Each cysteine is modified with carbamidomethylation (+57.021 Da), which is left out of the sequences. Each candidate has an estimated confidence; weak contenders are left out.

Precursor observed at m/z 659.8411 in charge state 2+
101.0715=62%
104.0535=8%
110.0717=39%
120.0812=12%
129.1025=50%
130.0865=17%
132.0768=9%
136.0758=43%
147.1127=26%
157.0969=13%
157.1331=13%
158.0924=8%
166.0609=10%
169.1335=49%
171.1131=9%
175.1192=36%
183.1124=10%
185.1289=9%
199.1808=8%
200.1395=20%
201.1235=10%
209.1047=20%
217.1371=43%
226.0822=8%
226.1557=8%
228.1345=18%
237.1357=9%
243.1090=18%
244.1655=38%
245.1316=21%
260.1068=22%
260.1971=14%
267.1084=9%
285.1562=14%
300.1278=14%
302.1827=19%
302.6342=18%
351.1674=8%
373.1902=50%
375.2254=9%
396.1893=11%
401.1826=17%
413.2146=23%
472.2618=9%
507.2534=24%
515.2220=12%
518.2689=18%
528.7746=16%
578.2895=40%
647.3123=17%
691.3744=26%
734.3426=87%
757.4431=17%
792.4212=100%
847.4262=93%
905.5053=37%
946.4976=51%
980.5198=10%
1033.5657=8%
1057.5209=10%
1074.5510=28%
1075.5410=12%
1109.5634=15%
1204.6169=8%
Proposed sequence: LMQVISEQNTR (99%)
Error: -2.6 ppm
Intensity explained: 37%
Cleavages seen: 7 of 10
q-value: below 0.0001
Neutral mass: 1317.668 Da
Order not shown by the fragments: L1-M2, Q8-T10
Assigned peaks: 101.0715 Imm-Q; 104.0535 Imm-M; 158.0924 y1-NH3+; 175.1192 y1+; 217.1371 a2+; 245.1316 b2+; 373.1902 b3+; 472.2618 b4+; 518.2689 y4+; 528.7746 y9-H2O++; 647.3123 y5+; 734.3426 y6+; 847.4262 y7+; 946.4976 y8+; 1057.5209 y9-NH3+; 1074.5510 y9+

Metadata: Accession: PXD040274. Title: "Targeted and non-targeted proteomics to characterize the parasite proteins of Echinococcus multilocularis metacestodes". Organism(s): Echinococcus multilocularis. Conditions of this sample: material: metacestode vesicle tissue; method: nanoLC C18, Q Exactive, data-dependent label-free. The protein sample was treated with trypsin for digestion. Peptide fragmentation: HCD.